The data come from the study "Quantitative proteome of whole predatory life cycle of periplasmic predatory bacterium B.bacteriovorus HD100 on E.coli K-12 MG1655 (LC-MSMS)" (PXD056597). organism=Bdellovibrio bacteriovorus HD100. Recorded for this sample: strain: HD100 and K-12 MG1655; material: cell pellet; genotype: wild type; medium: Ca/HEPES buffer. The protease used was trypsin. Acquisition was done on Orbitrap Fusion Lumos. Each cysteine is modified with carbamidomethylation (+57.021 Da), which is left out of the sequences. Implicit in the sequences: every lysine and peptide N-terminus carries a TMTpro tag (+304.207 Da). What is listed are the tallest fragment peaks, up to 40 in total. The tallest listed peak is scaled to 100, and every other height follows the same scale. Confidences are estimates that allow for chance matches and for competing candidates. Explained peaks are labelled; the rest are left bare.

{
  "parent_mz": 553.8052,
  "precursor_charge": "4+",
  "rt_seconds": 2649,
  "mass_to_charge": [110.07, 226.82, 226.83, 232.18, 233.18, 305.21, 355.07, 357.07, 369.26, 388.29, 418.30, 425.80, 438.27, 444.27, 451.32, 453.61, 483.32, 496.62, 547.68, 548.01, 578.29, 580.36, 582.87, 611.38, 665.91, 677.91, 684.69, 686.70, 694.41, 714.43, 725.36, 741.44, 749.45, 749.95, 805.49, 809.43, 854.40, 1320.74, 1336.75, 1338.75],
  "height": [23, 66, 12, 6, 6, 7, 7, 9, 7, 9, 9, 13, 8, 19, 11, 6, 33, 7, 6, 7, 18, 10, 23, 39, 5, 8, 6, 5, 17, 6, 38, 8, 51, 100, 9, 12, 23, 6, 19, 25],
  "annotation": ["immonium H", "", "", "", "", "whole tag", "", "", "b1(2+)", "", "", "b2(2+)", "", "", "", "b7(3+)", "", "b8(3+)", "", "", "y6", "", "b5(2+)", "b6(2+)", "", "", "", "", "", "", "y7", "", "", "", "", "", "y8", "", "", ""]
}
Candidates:
1. KIQADGHEFGSTTGR, 0.99
Molecular formula: C83[13C]14H156N24[15N]4O30
Theoretical neutral mass: 2211.1893 Da
Backbone bonds with an ion: 7 of 14
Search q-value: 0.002
Organism: Bdellovibrio bacteriovorus
Measured neutral mass: 2211.192 Da